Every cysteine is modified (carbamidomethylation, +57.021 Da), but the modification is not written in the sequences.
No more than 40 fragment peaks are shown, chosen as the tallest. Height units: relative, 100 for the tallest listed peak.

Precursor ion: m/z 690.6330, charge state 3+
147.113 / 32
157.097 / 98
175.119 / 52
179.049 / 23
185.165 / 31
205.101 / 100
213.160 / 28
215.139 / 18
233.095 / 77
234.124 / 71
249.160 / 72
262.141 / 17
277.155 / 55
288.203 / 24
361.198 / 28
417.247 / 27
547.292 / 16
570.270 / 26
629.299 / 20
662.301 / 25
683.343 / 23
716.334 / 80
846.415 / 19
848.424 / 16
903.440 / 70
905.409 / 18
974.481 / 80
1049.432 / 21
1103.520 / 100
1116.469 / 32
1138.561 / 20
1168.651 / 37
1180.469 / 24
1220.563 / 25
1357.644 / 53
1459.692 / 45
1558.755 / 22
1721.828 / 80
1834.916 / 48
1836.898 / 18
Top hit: NFASYGHLMGEM(ox)PEEWR (85%)
PTMs: oxidation on M12; Molecular formula: C91H128N24O28S2; Calculated monoisotopic mass: 2068.8771 Da; Error: +0.0 ppm; Matched intensity: 18%; Cleavages seen: 5 of 16; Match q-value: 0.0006; Protein's organism: Enterobacter cloacae; Order not fixed by the main ion series: N1-L8, G10-M12, P13-E15
Assignments: 175.119 y(1), 234.124 a(2), 361.198 y(2), 716.334 y(5), 1049.432 y(8), 1116.469 y(9)-CH4SO, 1180.469 y(9)

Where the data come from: Sample species: Enterobacter cloacae. Digest: trypsin. The mass spectrometer was Q Exactive Plus. Fragment m/z values are singly charged equivalents where a charge could be assigned, and as recorded otherwise.